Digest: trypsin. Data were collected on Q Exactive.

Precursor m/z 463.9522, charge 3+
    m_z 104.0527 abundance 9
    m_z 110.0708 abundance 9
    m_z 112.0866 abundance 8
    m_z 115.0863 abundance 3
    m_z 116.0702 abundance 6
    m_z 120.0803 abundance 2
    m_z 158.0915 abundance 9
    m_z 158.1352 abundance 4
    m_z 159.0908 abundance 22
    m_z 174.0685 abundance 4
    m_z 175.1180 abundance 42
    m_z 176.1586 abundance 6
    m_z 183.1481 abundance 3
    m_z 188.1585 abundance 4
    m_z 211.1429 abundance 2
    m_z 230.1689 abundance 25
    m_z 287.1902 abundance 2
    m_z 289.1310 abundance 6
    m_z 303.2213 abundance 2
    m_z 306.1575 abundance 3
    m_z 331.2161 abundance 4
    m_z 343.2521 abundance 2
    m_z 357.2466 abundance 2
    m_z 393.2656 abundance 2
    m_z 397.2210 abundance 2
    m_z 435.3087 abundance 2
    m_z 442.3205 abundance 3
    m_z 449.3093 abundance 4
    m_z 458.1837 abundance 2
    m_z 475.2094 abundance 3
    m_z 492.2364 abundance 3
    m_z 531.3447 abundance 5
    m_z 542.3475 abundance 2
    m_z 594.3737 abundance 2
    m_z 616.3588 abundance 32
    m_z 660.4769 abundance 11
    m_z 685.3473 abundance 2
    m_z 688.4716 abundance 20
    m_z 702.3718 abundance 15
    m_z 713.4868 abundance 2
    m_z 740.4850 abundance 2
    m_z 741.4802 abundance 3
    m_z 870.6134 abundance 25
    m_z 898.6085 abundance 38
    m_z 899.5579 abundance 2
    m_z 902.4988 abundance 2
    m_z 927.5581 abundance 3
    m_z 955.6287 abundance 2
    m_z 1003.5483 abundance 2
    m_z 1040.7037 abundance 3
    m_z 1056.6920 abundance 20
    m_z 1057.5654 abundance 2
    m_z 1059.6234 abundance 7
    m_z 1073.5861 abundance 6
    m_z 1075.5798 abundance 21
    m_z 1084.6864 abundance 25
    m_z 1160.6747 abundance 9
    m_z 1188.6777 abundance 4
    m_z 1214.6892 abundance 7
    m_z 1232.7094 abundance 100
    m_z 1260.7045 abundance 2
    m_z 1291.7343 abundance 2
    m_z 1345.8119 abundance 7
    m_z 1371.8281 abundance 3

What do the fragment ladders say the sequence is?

Given a precursor m/z of 463.9522 and a charge of 3+, the neutral mass equals 1388.835 Da.

We read the y series from the C-terminus, starting from water plus a proton (19.018):
y1 175.1180: +156.1002 = R
y2 306.1575: +131.0395 = M
y3 492.2364: +186.0789 = W
y5 702.3718: +210.1354 = a gap that may be L/I + P (this step gives no order)
y6 1059.6234: +357.2516 = K(+229.16)
MH+ minus the last y ion: 330.22 = T with the terminal +229.16

b ions, from the N-terminus, starting at a proton (1.007):
b1 331.2161: +330.2088 = T with the terminal +229.16
b2 688.4716: +357.2555 = K(+229.16)
b4 898.6085: +210.1369 = a gap that may be L/I + P (this step gives no order)
b5 1084.6864: +186.0779 = W
From the end of the b ladder to the whole peptide (MH+, less water): 287.15 = a gap that may be M + R, or T + W (this step gives no order)

So far the sequence reads [+229.1629]-TK[+229.1629][gap 210.1369]WMR, with masses in place of the unread parts.

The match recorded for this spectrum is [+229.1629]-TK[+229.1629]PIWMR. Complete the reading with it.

- PI: calculated 210.137, observed 210.1369
The whole peptide comes to 1388.837 Da, against 1388.835 measured.

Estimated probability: 0.99
Ions assigned: 104.05 immonium M; 112.09 immonium R-NH3; 158.09 y(1)-NH3; 159.09 immonium W; 175.12 y(1); 230.17 intact tag; 289.13 y(2)-NH3; 303.22 a(1); 306.16 y(2); 331.22 b(1); 393.27 b(3)++; 397.22 int(PIW); 475.21 y(3)-NH3; 492.24 y(3); 660.48 a(2); 685.35 y(5)-NH3; 688.47 b(2); 702.37 y(5); 870.61 a(4); 898.61 b(4); 1056.69 a(5); 1059.62 y(6); 1084.69 b(5)